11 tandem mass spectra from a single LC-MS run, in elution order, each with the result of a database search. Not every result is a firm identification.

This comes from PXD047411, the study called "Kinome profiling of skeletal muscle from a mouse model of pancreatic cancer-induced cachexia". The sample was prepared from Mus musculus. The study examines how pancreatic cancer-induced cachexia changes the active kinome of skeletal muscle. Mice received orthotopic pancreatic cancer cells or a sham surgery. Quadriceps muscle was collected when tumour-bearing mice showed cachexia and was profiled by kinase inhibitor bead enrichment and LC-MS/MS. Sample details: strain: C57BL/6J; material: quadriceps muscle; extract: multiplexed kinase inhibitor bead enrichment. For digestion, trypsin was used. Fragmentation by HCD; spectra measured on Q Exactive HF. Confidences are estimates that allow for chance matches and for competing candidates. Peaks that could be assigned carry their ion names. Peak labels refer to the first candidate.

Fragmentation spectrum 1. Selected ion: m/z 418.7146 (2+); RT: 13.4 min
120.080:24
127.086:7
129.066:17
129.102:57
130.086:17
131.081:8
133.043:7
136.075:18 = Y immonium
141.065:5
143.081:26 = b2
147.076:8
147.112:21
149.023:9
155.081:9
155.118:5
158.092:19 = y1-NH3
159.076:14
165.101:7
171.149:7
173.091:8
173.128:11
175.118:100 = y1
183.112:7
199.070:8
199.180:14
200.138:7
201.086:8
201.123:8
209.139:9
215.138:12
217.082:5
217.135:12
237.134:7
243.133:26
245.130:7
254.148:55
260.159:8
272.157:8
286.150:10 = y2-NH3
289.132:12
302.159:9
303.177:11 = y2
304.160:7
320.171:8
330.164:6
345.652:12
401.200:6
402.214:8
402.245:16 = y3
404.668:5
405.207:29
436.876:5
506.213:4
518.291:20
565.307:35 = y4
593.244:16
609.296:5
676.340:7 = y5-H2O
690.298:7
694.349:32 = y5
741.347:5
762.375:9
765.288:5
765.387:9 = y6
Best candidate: AAEYVQR (almost certain)
Intensity explained: 31% | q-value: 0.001

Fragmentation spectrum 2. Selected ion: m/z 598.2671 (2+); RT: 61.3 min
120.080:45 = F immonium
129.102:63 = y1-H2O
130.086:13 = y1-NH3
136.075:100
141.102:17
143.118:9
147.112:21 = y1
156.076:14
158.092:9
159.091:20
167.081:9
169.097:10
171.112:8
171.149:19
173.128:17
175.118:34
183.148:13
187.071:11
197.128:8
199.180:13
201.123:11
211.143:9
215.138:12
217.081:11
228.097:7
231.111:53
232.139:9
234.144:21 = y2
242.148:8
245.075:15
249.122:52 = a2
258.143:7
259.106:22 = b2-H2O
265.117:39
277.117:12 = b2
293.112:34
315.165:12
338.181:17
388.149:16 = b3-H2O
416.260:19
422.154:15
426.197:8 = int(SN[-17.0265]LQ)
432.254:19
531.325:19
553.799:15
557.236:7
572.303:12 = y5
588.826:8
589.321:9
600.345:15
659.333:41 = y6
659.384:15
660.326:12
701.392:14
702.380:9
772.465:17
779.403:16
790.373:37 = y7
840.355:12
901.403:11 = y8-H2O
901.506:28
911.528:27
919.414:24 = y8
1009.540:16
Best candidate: EFEMSN[-17.0265]LQSK (about even); or EFEMSNLQ[-17.0265]SK (less likely)
Same sequence; the site is what is uncertain.

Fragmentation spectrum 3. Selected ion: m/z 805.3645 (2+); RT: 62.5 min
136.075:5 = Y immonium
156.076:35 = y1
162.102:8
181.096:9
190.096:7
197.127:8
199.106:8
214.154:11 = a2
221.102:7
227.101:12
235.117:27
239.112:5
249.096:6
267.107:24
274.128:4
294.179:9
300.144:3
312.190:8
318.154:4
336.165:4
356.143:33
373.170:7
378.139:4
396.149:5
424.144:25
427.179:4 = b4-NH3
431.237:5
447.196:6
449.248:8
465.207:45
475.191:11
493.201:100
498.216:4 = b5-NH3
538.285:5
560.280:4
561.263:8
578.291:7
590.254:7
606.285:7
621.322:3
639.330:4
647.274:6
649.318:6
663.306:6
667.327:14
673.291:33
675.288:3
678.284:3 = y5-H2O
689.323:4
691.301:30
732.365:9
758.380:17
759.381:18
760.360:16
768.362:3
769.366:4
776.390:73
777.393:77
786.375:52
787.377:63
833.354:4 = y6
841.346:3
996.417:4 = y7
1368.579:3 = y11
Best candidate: QLSDAVYHYDYVH (less likely)

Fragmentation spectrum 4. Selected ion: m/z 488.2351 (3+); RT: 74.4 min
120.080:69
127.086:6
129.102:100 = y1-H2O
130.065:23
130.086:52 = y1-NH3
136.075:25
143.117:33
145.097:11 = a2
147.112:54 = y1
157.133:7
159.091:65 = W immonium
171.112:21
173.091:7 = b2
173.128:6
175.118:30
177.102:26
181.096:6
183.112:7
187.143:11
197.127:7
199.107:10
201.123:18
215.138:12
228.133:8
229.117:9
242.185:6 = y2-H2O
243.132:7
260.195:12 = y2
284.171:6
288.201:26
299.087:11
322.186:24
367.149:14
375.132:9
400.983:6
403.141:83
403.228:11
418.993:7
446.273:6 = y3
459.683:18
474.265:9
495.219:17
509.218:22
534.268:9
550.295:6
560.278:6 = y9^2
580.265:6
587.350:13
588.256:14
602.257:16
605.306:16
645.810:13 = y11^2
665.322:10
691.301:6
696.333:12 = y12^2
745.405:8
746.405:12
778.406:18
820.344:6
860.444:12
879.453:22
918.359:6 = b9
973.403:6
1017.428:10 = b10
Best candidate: ATGNPNPDIVWLK, carrying a calcium ion in place of two protons (+37.947 Da) at an undetermined site (highly likely)

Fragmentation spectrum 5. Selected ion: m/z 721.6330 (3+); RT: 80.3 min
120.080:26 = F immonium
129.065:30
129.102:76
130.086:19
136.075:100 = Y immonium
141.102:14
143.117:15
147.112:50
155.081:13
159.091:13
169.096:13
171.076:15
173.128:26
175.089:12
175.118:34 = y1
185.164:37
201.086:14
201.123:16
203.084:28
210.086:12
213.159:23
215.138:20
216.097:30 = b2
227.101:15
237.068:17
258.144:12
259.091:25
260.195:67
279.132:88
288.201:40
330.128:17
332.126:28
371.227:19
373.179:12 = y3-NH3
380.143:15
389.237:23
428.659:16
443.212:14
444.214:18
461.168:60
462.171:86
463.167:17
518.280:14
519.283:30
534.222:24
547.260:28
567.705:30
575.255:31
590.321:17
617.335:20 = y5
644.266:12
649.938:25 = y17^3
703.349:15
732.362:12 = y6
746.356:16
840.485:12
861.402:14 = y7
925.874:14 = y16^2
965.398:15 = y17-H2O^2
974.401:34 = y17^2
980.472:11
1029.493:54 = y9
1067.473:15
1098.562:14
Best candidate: TNPGSVFDYDPAEDNIQSR, carrying a calcium ion in place of two protons (+37.947 Da) at an undetermined site (about even)

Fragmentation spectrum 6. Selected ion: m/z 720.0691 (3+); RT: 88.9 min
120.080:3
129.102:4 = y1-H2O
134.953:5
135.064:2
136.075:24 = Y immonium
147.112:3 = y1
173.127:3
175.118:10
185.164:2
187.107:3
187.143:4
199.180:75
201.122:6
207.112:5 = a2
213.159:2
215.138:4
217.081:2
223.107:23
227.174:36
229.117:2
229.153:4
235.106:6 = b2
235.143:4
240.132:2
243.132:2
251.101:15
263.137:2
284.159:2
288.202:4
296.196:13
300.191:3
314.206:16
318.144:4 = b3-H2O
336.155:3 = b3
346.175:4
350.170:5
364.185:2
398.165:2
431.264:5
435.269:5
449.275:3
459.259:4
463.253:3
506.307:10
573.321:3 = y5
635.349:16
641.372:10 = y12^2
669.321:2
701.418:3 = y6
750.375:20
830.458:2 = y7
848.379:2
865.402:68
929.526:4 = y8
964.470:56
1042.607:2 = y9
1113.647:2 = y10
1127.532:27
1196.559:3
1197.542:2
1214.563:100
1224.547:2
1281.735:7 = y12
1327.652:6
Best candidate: YATLSVLEPAAIVEKPESIK (highly likely)
Intensity explained: 12% | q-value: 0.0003

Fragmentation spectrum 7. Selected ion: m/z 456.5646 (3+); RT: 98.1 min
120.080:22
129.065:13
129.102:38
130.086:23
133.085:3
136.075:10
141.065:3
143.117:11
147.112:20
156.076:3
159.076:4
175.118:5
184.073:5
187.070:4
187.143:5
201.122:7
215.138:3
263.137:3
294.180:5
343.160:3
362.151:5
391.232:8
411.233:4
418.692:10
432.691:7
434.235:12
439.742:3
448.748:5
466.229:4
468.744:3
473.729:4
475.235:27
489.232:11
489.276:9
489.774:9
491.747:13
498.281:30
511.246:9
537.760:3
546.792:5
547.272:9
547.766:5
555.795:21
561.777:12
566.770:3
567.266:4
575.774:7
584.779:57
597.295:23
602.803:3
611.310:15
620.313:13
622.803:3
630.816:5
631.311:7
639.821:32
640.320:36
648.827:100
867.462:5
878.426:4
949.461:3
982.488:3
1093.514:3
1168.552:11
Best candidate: unknown

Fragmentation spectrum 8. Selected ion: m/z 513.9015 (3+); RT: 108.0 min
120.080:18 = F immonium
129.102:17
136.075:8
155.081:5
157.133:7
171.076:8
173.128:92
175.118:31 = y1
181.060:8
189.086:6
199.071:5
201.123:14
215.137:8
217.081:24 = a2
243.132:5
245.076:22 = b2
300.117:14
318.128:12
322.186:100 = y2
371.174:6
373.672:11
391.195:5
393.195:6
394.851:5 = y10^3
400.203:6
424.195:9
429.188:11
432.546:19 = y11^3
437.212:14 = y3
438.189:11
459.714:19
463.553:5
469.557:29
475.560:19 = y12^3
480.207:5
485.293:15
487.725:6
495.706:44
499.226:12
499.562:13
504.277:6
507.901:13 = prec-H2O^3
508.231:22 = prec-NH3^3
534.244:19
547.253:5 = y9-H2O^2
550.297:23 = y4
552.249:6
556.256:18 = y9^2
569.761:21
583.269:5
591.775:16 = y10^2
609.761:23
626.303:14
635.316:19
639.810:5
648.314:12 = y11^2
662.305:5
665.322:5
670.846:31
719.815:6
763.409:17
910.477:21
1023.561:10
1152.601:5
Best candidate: DELAPPTLDLDFR plus a calcium ion in place of two protons (+37.947 Da), site not determined (highly likely)

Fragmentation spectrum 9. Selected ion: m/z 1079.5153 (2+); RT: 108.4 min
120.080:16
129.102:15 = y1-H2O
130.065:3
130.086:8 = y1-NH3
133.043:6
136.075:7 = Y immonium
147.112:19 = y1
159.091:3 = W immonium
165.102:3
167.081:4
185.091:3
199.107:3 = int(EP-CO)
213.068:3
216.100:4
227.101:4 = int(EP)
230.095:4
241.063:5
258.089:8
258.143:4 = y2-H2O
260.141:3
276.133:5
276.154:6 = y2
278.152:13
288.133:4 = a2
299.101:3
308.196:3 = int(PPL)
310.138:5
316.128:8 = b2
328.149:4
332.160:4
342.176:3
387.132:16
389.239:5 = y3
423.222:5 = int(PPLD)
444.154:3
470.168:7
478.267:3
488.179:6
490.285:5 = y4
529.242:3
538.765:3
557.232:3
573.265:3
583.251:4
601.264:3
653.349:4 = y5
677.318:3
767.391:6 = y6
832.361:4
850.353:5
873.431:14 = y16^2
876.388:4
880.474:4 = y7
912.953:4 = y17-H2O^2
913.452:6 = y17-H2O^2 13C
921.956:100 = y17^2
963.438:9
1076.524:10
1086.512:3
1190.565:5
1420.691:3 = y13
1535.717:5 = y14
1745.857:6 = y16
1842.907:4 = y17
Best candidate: WEPPLDD[-18.0106]GGSEIINYTLEK (about even); or WEPPLDDGGS[-18.0106]EIINYTLEK (less likely); or WEPPLDDGGSE[-18.0106]IINYTLEK (less likely); or WEPPLD[-18.0106]DGGSEIINYTLEK (less likely)
Same sequence; the site is what is uncertain.

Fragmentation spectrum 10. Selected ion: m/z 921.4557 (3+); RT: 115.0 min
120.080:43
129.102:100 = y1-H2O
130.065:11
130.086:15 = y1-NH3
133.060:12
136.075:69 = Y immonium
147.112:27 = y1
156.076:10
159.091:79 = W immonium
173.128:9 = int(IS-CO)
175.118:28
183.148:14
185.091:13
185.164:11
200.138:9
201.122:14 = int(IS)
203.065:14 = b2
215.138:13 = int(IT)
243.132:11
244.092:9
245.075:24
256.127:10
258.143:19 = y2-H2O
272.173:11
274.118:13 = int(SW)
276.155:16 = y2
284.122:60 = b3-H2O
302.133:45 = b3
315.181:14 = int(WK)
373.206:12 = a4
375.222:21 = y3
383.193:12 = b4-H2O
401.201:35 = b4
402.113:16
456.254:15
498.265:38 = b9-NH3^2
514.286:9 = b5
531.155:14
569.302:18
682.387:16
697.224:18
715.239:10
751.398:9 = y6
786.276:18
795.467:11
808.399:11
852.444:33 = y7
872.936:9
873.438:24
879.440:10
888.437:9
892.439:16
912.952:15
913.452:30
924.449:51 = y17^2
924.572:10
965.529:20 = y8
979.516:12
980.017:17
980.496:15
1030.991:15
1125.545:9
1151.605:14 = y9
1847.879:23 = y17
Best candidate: N[+0.9840]SVVISWKPPADDGGSWITNYVVEK (almost certain)
Intensity explained: 58% | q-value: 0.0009

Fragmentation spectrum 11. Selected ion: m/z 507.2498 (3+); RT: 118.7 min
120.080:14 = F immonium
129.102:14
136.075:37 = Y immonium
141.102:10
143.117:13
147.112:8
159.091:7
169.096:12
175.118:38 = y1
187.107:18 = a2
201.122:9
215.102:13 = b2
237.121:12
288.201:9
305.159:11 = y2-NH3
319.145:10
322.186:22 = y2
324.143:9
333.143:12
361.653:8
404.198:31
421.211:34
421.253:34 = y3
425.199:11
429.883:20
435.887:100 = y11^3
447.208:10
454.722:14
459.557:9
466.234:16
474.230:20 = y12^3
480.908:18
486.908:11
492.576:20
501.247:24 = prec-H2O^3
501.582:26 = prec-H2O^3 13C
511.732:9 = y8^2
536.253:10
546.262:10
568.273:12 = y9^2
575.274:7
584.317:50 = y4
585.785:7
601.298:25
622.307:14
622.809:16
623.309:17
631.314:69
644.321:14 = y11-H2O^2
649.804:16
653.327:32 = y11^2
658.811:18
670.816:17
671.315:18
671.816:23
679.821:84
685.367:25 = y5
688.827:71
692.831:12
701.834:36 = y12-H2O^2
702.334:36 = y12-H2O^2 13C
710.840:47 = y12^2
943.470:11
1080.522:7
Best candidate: VDGLLEGLTYVFR + a calcium ion in place of two protons (+37.947 Da) (site open) (highly likely)